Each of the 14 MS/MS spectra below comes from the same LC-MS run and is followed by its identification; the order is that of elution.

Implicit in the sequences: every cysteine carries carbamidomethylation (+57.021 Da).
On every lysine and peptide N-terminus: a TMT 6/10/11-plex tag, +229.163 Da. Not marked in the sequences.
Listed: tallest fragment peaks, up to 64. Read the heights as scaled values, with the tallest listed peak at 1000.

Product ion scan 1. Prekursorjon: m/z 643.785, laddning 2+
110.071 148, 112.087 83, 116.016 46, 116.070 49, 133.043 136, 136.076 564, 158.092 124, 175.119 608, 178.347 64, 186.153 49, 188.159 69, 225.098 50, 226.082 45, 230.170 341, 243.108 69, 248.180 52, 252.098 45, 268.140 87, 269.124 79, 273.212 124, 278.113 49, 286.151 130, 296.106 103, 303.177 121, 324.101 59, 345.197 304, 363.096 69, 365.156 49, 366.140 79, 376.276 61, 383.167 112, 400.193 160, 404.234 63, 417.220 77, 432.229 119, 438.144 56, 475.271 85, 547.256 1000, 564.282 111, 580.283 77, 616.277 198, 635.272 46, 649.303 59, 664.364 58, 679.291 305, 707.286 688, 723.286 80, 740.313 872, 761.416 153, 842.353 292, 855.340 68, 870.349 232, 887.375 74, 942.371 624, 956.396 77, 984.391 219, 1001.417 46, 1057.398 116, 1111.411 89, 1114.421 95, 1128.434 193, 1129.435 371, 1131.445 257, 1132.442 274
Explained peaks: R-NH3 immonium 112.087; C(cam) immonium 133.043; Y immonium 136.076; y1-NH3 158.092; y1 175.119; cleaved tag 230.170; int. NQ 243.108; int. YN 278.113; y2-NH3 286.151; int. CY-CO 296.106; y2 303.177; int. CY 324.101; b1 345.197; int. SDC 363.096; y3-NH3 400.193; a2 404.234; y3 417.220; b2 432.229; int. CYN 438.144; b3 547.256; y4 580.283; p-NH3++ 635.272; a4 679.291; b4 707.286; y5-NH3 723.286; y5 740.313; a5 842.353; y6 855.340; b5 870.349; y7 942.371; a6 956.396; b6 984.391
Interpretation: DSDCYNQR
Confidence in the match: 0.99
Not ruled out: none
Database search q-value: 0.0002 | Protein: U11/U12 small nuclear ribonucleoprotein 48 kDa protein (SNRNP48, Q6IEG0) | Residues: 129-136 | Precursor neutral mass: 1285.555 Da

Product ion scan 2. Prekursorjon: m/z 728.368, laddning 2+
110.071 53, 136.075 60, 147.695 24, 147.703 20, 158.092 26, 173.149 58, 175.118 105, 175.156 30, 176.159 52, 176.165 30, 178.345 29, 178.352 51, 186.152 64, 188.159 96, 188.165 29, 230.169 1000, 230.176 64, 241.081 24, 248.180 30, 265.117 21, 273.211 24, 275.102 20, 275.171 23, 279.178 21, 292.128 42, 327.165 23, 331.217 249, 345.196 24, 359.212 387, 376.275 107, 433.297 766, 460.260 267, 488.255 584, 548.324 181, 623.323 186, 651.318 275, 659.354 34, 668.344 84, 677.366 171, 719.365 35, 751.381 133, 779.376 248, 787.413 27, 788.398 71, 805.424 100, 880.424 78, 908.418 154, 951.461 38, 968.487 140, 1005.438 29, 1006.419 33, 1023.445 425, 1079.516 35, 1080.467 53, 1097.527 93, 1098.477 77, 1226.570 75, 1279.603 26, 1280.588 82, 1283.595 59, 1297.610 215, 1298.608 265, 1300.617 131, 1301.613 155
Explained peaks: Y immonium 136.075; cleaved tag 230.169; int. YQ 292.128; a1 331.217; b1 359.212; y1 376.275; y2 433.297; a2 460.260; b2 488.255; y3 548.324; a3 623.323; b3 651.318; y4-H2O 659.354; y4 677.366; p-H2O++ 719.365; a4 751.381; b4 779.376; y5-H2O 787.413; y5-NH3 788.398; y5 805.424; a5 880.424; b5 908.418; y6-NH3 951.461; y6 968.487; b6-H2O 1005.438; b6-NH3 1006.419; b6 1023.445; y7-H2O 1079.516; b7 1080.467; y7 1097.527
Interpretation: EEYQEDGK
Confidence in the match: 0.99
Not ruled out: none
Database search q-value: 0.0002 | Protein: Anoctamin-10 (Ano10, Q8BH79) | Residues: 649-656 | Precursor neutral mass: 1454.721 Da

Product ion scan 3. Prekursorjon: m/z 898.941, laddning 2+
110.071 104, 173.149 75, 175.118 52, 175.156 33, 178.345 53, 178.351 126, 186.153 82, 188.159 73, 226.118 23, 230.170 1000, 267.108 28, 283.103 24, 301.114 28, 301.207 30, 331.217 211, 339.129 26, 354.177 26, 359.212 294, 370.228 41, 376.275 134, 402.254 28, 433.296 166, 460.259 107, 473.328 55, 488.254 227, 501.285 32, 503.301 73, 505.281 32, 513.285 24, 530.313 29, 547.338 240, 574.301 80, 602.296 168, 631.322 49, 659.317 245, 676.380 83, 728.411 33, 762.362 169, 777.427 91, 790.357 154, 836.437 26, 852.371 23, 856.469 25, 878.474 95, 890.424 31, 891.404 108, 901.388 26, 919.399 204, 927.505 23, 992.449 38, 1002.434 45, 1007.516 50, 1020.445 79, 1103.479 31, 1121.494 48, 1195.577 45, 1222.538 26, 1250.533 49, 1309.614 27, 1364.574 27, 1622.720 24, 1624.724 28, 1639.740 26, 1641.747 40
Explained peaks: cleaved tag 230.170; int. ENG-H2O 283.103; int. ENG 301.114; a1 331.217; b1 359.212; y1 376.275; y2 433.296; a2 460.259; b2 488.254; y3-NH3 530.313; y3 547.338; a3 574.301; b3 602.296; a4 631.322; b4 659.317; y4 676.380; a5 762.362; y5 777.427; b5 790.357; y6 878.474; p-NH3++ 890.424; a6 891.404; b6-H2O 901.388; b6 919.399; a7 992.449; b7-H2O 1002.434; y7 1007.516; b7 1020.445; b8-H2O 1103.479; b8 1121.494; y9 1195.577; a9 1222.538; b9 1250.533; y10 1309.614; b10 1364.574
Interpretation: EENGMETTENGK
Confidence in the match: 0.99
Not ruled out: none
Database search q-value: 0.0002 | Precursor neutral mass: 1795.867 Da

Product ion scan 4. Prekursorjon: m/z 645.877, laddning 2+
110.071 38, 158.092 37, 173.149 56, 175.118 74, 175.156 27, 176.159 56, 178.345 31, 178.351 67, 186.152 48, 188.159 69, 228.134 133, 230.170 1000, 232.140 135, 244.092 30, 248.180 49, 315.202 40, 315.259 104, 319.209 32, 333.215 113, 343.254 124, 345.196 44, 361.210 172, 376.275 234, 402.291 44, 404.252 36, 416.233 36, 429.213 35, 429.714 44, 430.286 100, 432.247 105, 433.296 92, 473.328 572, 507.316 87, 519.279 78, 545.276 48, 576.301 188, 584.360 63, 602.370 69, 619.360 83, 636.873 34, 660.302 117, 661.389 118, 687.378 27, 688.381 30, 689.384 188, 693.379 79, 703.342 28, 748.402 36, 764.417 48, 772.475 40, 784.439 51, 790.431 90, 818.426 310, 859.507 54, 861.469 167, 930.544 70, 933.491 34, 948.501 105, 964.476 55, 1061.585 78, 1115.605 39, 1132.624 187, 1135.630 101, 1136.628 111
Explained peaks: cleaved tag 230.170; a1 333.215; b1 361.210; y1 376.275; a2 404.252; b2 432.247; y2 473.328; b3 519.279; b4 576.301; y3-H2O 584.360; y3 602.370; p-H2O++ 636.873; a5 661.389; b5 689.384; y5 772.475; a6 790.431; b6 818.426; y6 859.507; y7 930.544
Interpretation: MASGLEPK
Confidence in the match: 0.99
Not ruled out: none
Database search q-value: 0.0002 | Protein: Thromboxane-A synthase (Tbxas1, P36423) | Residues: 111-118 | Precursor neutral mass: 1289.739 Da

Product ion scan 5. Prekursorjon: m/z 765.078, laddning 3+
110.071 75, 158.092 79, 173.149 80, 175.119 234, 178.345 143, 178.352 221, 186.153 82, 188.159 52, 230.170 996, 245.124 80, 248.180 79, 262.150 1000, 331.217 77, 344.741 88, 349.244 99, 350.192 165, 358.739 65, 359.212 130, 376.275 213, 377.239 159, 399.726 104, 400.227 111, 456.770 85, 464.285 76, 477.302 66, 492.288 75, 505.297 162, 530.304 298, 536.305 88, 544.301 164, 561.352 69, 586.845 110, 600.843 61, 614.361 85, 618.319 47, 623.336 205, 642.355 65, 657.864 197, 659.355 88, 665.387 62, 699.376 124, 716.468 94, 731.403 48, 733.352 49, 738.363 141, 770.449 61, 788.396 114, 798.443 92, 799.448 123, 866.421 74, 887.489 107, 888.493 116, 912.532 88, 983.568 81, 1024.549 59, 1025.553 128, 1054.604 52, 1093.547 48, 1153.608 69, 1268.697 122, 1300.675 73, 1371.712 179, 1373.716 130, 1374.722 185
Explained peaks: cleaved tag 230.170; a1 331.217; b2++ 358.739; b1 359.212; y1 376.275; b4++ 464.285; y2 536.305; b5++ 544.301; b6++ 600.843; y3 623.336; b7++ 657.864; b2 716.468; y4 738.363; y5 866.421; y7 1093.547
Interpretation: EKPNCLNLQDSCK
Confidence in the match: 0.99
Not ruled out: none
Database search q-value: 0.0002 | Protein: GDNF family receptor alpha-1 (GFRA1, P56159) | Residues: 239-251 | Precursor neutral mass: 2292.212 Da

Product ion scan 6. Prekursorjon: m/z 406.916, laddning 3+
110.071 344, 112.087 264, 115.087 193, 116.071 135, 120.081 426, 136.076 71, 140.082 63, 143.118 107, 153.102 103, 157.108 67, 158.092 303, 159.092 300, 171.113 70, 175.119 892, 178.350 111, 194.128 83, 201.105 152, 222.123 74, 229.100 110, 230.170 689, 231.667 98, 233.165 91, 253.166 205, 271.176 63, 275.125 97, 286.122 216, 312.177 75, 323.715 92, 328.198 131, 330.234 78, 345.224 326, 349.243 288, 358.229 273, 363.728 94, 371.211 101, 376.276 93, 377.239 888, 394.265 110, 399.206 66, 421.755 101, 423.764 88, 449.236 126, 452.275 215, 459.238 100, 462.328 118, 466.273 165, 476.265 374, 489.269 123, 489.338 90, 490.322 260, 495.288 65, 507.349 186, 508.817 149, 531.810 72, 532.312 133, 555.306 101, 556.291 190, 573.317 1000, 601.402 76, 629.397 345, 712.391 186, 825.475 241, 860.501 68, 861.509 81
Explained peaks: R-NH3 immonium 112.087; F immonium 120.081; int. GL-CO 143.118; y1-H2O 157.108; y1-NH3 158.092; int. GL 171.113; y1 175.119; int. PM-CO 201.105; int. PM 229.100; cleaved tag 230.170; y2-NH3 271.176; int. PMG 286.122; b3++ 323.715; y3-NH3 328.198; y3 345.224; a1 349.243; b4-NH3++ 363.728; b1 377.239; int. PMGL 399.206; y7++ 421.755; y4-NH3 459.238; a2 462.328; b6++ 466.273; y4 476.265; b2 490.322; y5-NH3 556.291; y5 573.317; b3-NH3 629.397; y6-NH3 712.391; y7-NH3 825.475
Interpretation: FIRPMGLR
Confidence in the match: 0.99
Not ruled out: none
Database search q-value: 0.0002 | Precursor neutral mass: 1217.726 Da

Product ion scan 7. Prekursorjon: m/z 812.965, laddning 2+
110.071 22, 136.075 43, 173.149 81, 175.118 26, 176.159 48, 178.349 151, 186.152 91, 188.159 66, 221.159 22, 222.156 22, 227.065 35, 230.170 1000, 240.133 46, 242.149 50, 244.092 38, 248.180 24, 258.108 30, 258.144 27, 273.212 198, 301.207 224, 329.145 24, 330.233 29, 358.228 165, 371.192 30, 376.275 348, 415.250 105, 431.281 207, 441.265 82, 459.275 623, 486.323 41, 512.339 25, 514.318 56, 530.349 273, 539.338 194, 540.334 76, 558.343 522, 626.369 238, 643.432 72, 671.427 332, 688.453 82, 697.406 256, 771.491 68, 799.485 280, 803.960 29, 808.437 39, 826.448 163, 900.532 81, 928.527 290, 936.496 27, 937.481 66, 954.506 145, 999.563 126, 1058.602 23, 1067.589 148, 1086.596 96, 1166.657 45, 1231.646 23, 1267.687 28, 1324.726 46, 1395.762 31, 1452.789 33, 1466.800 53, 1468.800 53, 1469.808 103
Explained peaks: Y immonium 136.075; cleaved tag 230.170; int. GTV-H2O 240.133; int. LQ 242.149; int. QE 258.108; int. GTV 258.144; a1 273.212; b1 301.207; int. QEA 329.145; a2 330.233; b2 358.228; int. LQE 371.192; y1 376.275; a3 431.281; b3-H2O 441.265; b3 459.275; a4 530.349; y2 539.338; b4-H2O 540.334; b4 558.343; y3 626.369; a5 643.432; b5 671.427; y4 697.406; a6 771.491; b6 799.485; p-H2O++ 803.960; y5-H2O 808.437; y5 826.448; a7 900.532; b7 928.527; y6-H2O 936.496; y6-NH3 937.481; y6 954.506; b8 999.563; a9 1058.602; y7 1067.589; b9 1086.596; y8 1166.657; b10-H2O 1231.646; y10 1324.726
Interpretation: AGTVLQEASYK
Confidence in the match: 0.99
Not ruled out: none
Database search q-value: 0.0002 | Protein: Coronin-2A (CORO2A, Q92828) | Residues: 211-221 | Precursor neutral mass: 1623.915 Da

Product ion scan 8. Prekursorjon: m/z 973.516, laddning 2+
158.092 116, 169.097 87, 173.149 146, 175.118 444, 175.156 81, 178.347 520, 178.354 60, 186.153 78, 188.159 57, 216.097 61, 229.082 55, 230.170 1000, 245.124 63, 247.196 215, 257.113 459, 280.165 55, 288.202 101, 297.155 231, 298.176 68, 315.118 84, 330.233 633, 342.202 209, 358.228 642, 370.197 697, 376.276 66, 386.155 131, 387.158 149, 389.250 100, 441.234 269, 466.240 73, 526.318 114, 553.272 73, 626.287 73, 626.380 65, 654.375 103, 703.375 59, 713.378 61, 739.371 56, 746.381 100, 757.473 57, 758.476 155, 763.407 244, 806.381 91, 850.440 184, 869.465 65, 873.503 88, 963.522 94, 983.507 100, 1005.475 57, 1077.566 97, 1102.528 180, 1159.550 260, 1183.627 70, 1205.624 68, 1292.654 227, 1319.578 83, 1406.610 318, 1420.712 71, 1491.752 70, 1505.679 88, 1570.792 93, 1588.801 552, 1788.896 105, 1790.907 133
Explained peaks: y1-NH3 158.092; y1 175.118; cleaved tag 230.170; y2-NH3 245.124; int. LSP-H2O 280.165; int. PAQ 297.155; int. LSP 298.176; a1 330.233; b1 358.228; y4 466.240; b3 526.318; y5 553.272; int. PAQSQN 626.287; a4 626.380; b4 654.375; y14++ 746.381; y7 763.407; y8 850.440; b6 869.465; y9 963.522; b7 983.507; y10 1077.566; b9 1183.627; y11 1205.624; y12 1292.654; y13 1420.712; y14 1491.752; y15-H2O 1570.792; y15 1588.801
Interpretation: QPAQSQNLSPLSGFSR
Confidence in the match: 0.99
Not ruled out: none
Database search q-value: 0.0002 | Protein: Cingulin (CGN, Q9P2M7) | Residues: 250-265 | Precursor neutral mass: 1945.017 Da

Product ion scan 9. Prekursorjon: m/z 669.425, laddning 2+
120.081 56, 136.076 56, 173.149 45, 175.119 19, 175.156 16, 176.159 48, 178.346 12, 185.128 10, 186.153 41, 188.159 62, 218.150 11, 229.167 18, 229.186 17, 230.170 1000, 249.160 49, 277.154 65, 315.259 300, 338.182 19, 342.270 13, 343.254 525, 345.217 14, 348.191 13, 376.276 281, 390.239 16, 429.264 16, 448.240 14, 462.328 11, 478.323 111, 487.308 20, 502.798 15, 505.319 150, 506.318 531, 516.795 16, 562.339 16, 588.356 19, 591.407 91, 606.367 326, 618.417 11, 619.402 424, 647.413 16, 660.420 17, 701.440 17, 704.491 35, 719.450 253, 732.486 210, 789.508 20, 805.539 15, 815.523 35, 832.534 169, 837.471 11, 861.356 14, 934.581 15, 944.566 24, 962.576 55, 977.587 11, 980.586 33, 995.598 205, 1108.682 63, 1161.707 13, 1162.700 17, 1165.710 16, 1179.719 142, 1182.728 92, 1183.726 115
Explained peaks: Y immonium 136.076; cleaved tag 230.170; int. YL-CO 249.160; int. YL 277.154; a1 315.259; b1 343.254; y1 376.276; int. YLL 390.239; a2 478.323; y2-H2O 487.308; y2 505.319; b2 506.318; y3-H2O 588.356; a3 591.407; y3 606.367; b3 619.402; p-H2O++ 660.420; y4-H2O 701.440; a4 704.491; y4 719.450; b4 732.486; b5-H2O 815.523; y5 832.534; a6 934.581; b6-H2O 944.566; b6 962.576; y6-H2O 977.587; y6 995.598
Interpretation: LYLLTEK
Confidence in the match: 0.99
Not ruled out: none
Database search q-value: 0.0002 | Precursor neutral mass: 1336.835 Da

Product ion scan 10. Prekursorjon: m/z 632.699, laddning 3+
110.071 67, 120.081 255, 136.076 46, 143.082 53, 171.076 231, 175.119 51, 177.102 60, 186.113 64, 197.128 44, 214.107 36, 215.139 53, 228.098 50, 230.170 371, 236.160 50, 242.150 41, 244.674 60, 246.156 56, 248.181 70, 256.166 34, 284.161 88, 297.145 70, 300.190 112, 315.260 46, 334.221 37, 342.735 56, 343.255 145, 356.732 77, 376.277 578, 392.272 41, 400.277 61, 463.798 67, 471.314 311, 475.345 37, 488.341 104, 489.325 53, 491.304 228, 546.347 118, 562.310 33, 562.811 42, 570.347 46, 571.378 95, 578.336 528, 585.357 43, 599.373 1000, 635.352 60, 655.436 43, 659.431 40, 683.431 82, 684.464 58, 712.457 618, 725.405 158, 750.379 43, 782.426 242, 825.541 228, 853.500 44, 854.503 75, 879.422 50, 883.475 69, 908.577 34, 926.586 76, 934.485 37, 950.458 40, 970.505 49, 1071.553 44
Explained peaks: F immonium 120.081; int. LT-H2O 197.128; int. LT 215.139; cleaved tag 230.170; int. QI 242.150; y2++ 246.156; a1 315.260; b1 343.255; y1 376.277; b2 471.314; y2 491.304; a3 571.378; y3 578.336; b3 599.373; a4 684.464; b4 712.457; y4 725.405; y5 782.426; b5 825.541; y6 883.475; b6-H2O 908.577; b6 926.586; y7 970.505; y8 1071.553
Interpretation: IQQILTSTGFSDK
Confidence in the match: 0.99
Not ruled out: none
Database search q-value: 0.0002 | Precursor neutral mass: 1895.075 Da

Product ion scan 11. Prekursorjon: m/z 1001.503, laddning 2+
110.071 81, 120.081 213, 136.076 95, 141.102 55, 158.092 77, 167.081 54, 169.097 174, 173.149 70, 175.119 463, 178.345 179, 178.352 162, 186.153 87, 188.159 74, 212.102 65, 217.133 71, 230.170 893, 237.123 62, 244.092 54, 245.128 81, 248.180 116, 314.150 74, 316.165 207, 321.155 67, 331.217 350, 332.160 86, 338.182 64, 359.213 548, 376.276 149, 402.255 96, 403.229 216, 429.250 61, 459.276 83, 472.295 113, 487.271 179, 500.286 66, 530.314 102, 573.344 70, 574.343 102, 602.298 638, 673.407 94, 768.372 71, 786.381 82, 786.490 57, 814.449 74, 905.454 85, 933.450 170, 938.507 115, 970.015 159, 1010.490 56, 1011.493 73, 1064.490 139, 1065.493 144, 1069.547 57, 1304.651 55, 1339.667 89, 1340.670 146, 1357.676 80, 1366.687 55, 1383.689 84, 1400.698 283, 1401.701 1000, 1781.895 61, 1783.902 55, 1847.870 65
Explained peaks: F immonium 120.081; Y immonium 136.076; y1-NH3 158.092; y1 175.119; cleaved tag 230.170; int. PSF-H2O 314.150; int. PAF 316.165; y2-NH3 321.155; a1 331.217; int. PSF 332.160; y2 338.182; b1 359.213; int. PAFL 429.250; a2 459.276; b2 487.271; int. PAFLA 500.286; b3 602.298; b5-H2O 768.372; b5 786.381; a6 905.454; b6 933.450; y8 938.507; b7 1064.490; b7 M+1 1065.493; y9 1069.547; y12 1400.698
Interpretation: EQDPSFMPAFLATYR
Confidence in the match: 0.99
Not ruled out: none
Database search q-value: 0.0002 | Protein: Ral guanine nucleotide dissociation stimulator-like 3 (RGL3, Q3MIN7) | Residues: 87-101 | Precursor neutral mass: 2000.991 Da

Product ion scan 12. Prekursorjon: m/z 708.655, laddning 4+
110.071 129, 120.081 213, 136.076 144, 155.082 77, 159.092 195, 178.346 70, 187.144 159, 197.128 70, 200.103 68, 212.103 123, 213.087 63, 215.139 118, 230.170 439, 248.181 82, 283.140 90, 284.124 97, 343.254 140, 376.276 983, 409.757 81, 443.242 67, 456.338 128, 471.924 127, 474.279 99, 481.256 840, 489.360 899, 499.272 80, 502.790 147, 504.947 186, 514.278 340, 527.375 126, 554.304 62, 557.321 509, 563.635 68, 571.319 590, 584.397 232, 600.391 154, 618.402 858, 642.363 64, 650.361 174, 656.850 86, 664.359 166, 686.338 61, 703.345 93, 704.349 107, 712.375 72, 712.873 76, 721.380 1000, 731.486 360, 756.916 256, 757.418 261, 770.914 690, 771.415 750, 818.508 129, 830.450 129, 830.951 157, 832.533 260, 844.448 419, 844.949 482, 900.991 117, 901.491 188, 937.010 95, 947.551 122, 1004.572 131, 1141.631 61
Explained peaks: H immonium 110.071; F immonium 120.081; int. GP 155.082; W immonium 159.092; int. TL-CO 187.144; int. TL-H2O 197.128; int. AQ 200.103; int. TL 215.139; cleaved tag 230.170; b1 343.254; y1 376.276; b6++ 409.757; b10+++ 443.242; b2 456.338; b7++ 474.279; b11+++ 481.256; y2 489.360; b8++ 502.790; b12+++ 514.278; b3 527.375; b9++ 571.319; b4 584.397; y3-H2O 600.391; y3 618.402; b10++ 664.359; b11-H2O++ 712.375; b11-NH3++ 712.873; b11++ 721.380; y4 731.486; b12++ 770.914; b12++ M+1 771.415; b6 818.508; y20+++ 830.450; y5 832.533; b13++ 844.448; b13++ M+1 844.949; b14++ 900.991; b14++ M+1 901.491; b7 947.551; b8 1004.572; b9 1141.631
Interpretation: LLAGPHEGHWNVFLAQTLELK
Confidence in the match: 0.99
Not ruled out: none
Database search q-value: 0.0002 | Protein: Chordin-like protein 2 (CHRDL2, Q6WN34) | Residues: 398-418 | Precursor neutral mass: 2830.591 Da

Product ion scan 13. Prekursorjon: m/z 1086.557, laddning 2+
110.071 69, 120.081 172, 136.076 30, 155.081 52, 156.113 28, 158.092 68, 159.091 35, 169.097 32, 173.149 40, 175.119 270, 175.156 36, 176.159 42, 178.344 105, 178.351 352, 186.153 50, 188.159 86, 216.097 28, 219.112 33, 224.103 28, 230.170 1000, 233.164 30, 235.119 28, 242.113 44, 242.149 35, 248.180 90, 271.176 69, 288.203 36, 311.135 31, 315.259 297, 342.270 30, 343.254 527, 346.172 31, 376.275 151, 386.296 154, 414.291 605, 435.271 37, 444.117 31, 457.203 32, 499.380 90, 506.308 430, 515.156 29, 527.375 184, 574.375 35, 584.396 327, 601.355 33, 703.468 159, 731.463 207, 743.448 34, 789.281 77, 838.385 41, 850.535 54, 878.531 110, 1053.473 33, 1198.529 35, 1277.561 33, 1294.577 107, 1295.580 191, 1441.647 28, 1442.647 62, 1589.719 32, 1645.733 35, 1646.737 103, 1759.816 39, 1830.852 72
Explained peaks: F immonium 120.081; int. PG 155.081; y1-NH3 158.092; y1 175.119; int. SQ 216.097; int. AF 219.112; int. PGS-H2O 224.103; cleaved tag 230.170; int. PGS 242.113; int. AIG 242.149; y2-NH3 271.176; y2 288.203; a1 315.259; b1 343.254; a2 386.296; b2 414.291; y3 435.271; int. PGSSQ 457.203; a3 499.380; y4 506.308; b3 527.375; b4 584.396; a5 703.468; b5 731.463; y7 838.385; a6 850.535; b6 878.531; y9 1053.473; y12-NH3 1277.561; y12 1294.577; y13 1441.647; y15 1645.733
Interpretation: LAIGFFPGSSQGCDAFLR
Confidence in the match: 0.99
Not ruled out: none
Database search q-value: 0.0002 | Precursor neutral mass: 2171.099 Da

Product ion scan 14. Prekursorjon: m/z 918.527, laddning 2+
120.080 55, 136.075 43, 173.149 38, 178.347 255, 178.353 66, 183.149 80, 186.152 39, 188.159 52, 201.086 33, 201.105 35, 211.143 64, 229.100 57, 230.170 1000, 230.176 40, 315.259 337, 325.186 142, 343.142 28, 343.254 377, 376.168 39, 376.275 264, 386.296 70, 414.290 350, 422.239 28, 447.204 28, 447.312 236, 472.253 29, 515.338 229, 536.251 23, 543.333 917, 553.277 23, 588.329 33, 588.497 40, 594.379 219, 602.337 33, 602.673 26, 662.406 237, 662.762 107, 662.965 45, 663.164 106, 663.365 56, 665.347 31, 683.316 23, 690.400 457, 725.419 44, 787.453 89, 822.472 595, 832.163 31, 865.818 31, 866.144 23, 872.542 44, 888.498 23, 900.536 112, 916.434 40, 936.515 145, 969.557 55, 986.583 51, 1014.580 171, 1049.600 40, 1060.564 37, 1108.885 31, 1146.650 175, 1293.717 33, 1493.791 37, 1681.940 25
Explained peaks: F immonium 120.080; int. PL-CO 183.149; int. AE 201.086; int. PM-CO 201.105; int. PL 211.143; int. PM 229.100; cleaved tag 230.170; a1 315.259; int. PLN 325.186; int. NPM 343.142; b1 343.254; int. PMF 376.168; y1 376.275; a2 386.296; b2 414.290; int. PLNP 422.239; int. PMFA 447.204; y2 447.312; int. FPLN 472.253; a3 515.338; b3 543.333; int. PLNPM 553.277; y3 594.379; a4 662.406; b4 690.400; y4 725.419; b5 787.453; y5 822.472; a6 872.542; b6 900.536; y6 936.515; a7 986.583; b7 1014.580; y7 1049.600; y8 1146.650; y9 1293.717; y11 1493.791
Interpretation: IAEFPLNPMFAK
Confidence in the match: 0.99
Not ruled out: none
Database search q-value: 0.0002 | Precursor neutral mass: 1835.039 Da

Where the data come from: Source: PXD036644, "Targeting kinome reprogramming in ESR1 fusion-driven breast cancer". The study covers Homo sapiens and Mus musculus. Sample conditions: material: patient-derived xenograft tumor; clinical group: ER-positive breast cancer; fraction: 04. The protein sample was treated with trypsin for digestion. Fragment spectra were generated by HCD and measured on LTQ Orbitrap.